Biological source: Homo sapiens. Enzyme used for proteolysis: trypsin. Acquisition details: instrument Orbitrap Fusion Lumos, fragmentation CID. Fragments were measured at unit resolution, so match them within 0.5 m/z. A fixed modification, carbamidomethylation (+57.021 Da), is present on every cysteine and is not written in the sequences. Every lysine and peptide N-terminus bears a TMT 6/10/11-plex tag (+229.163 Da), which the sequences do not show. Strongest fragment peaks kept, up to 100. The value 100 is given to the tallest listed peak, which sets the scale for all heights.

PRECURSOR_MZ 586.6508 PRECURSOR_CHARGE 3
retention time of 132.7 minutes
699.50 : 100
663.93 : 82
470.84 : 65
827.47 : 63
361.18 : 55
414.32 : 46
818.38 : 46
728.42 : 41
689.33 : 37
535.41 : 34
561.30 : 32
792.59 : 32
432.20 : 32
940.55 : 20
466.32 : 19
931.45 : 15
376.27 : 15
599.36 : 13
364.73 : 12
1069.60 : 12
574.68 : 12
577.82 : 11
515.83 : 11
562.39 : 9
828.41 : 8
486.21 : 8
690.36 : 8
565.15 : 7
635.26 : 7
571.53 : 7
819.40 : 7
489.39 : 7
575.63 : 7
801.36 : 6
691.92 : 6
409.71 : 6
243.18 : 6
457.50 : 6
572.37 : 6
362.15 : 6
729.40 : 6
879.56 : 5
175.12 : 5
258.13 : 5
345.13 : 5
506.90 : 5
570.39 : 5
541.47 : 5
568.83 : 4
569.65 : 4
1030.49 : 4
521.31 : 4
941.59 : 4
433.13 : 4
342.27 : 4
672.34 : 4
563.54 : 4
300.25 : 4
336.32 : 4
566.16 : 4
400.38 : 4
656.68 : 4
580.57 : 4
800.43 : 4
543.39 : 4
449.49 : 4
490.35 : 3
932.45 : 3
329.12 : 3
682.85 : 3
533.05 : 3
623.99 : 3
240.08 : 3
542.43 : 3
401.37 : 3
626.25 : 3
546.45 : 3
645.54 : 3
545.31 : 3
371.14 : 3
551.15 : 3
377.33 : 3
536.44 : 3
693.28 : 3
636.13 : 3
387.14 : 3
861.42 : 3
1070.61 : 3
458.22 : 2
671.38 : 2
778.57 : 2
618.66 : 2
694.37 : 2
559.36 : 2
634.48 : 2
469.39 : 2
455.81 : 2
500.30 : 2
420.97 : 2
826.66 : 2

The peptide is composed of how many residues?
Residues: 12.

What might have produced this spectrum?
QQLEVLEQEAWR
Conf.: very strong

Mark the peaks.
175.12 y1 | 361.18 y2 | 362.15 y2 isotope | 364.73 b4++ | 409.71 y6++ | 414.32 b5++ or y3-H2O | 432.20 y3 | 433.13 y3 isotope | 466.32 y7++ | 470.84 b6++ | 486.21 b2 | 515.83 y8++ | 535.41 b7++ | 561.30 y4 | 562.39 y4 isotope | 599.36 b3 or b8++ | 663.93 b9++ | 672.34 y5-NH3 | 689.33 y5 | 699.50 b10++ | 728.42 b4 | 729.40 b4 isotope | 792.59 b11++ | 818.38 y6 | 819.40 y6 isotope | 827.47 b5 | 828.41 b5 isotope | 931.45 y7 | 932.45 y7 isotope | 940.55 b6 | 941.59 b6 isotope | 1030.49 y8 | 1069.60 b7 | 1070.61 b7 isotope

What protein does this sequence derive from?
Centrosome-associated protein CEP250 (CEP250, Q9BV73), residues 477 to 488.

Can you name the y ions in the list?
y1, y2, y3, y4, y5, y6, y7 and y8.

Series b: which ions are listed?
b2, b4, b5, b6, b7, b9, b10 and b11.

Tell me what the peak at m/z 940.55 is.
m/z 940.55, ion b6, the first 6 residues (QQLEVL), charge 1+.